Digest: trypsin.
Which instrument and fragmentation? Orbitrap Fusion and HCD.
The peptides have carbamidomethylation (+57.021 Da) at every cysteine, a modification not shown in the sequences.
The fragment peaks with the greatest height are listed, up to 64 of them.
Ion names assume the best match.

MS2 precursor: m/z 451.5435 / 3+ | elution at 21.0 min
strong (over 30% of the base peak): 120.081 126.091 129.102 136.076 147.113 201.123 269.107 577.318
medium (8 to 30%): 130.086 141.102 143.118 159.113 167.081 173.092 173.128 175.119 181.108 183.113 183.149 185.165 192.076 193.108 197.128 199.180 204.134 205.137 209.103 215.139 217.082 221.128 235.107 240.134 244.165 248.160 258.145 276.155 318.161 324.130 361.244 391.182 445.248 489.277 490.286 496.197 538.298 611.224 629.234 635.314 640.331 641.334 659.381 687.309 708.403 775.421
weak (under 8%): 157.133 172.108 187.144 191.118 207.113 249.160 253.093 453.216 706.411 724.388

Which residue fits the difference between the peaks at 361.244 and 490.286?
The spacing comes out at 129.042. That corresponds to glutamate (E), residue mass 129.043.

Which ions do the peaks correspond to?
147.113  y_1 +K
248.160  y_2 +T
361.244  y_3 +I
490.286  y_4 +E
577.318  y_5 +S
724.388  y_6 +F
269.107  b_2 +HM
629.234  b_6
129.102  y_1-H2O
130.086  y_1-NH3
496.197  b_5-H2O
611.224  b_6-H2O
120.081  imm(F)

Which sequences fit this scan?
  HMTGSDFSEITK (99%)

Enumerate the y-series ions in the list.
y1, y2, y3, y4, y5 and y6.